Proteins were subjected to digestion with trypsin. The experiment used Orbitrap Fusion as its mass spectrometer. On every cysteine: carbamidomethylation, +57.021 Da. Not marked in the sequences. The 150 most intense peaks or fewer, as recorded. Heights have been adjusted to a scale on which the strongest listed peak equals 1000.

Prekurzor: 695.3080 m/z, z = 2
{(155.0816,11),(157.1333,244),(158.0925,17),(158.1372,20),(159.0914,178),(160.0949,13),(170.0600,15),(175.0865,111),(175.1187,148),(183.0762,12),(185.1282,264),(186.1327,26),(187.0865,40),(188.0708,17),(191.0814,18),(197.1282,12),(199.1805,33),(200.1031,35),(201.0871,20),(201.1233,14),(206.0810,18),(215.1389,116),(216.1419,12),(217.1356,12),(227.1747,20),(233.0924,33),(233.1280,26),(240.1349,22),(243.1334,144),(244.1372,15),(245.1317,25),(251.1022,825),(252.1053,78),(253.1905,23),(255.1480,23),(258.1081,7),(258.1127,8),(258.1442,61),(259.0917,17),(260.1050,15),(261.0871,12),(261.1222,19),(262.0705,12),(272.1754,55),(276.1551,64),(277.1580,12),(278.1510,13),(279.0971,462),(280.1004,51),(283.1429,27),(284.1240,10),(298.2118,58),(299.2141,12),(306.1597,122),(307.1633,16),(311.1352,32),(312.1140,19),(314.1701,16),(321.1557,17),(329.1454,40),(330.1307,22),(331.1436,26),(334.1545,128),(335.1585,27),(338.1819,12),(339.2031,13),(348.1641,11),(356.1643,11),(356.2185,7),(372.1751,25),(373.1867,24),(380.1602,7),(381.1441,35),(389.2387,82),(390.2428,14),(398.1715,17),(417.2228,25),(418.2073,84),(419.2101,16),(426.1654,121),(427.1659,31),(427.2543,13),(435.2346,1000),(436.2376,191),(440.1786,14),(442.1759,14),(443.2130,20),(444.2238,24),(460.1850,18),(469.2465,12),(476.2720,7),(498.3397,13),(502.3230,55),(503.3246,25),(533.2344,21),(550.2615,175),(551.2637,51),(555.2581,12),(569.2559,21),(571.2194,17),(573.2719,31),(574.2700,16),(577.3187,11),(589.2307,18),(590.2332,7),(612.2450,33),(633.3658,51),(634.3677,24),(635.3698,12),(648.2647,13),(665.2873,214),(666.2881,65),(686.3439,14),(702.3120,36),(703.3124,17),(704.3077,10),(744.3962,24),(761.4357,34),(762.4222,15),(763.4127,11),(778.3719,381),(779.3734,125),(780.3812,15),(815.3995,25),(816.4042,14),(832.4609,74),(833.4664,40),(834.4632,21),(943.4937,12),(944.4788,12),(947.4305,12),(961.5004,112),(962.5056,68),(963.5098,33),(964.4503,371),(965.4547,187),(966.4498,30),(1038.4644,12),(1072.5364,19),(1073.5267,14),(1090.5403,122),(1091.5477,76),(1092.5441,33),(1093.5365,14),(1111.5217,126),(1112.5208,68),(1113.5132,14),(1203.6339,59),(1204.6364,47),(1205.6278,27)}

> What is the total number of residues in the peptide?
The peptide is 10 residues long.

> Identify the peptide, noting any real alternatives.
{"DYFWIDDPYR": 0.99}

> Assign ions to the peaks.
158.0925 y1-NH3+, 159.0914 Imm-W, 160.0949 Imm-W isotope, 175.1187 y1+, 233.1280 int. PY-CO, 251.1022 a2+, 252.1053 a2+ isotope, 261.0871 b2-H2O+, 261.1222 int. PY, 279.0971 b2+, 280.1004 b2+ isotope, 306.1597 int. FW-CO, 307.1633 int. FW-CO isotope, 321.1557 y2-NH3+, 334.1545 int. FW, 335.1585 int. FW isotope, 338.1819 y2+, 398.1715 a3+, 417.2228 y3-H2O+, 418.2073 y3-NH3+, 419.2101 y3-NH3+ isotope, 426.1654 b3+, 427.1659 b3+ isotope, 435.2346 y3+, 436.2376 y3+ isotope, 533.2344 y4-NH3+, 550.2615 y4+, 551.2637 y4+ isotope, 612.2450 b4+, 648.2647 y5-NH3+, 665.2873 y5+, 666.2881 y5+ isotope, 778.3719 y6+, 779.3734 y6+ isotope, 780.3812 y6+ 2nd isotope, 947.4305 y7-NH3+, 964.4503 y7+, 965.4547 y7+ isotope, 966.4498 y7+ 2nd isotope, 1111.5217 y8+, 1112.5208 y8+ isotope
Likely also present: ALLEEAQMLIEK [z=2] - 185.1282 b2+, 276.1551 y2+, 298.2118 b3+, 389.2387 y3+, 427.2543 b4+, 502.3230 y4+, 633.3658 y5+, 832.4609 y7+, 961.5004 y8+, 1090.5403 y9+, 1203.6339 y10+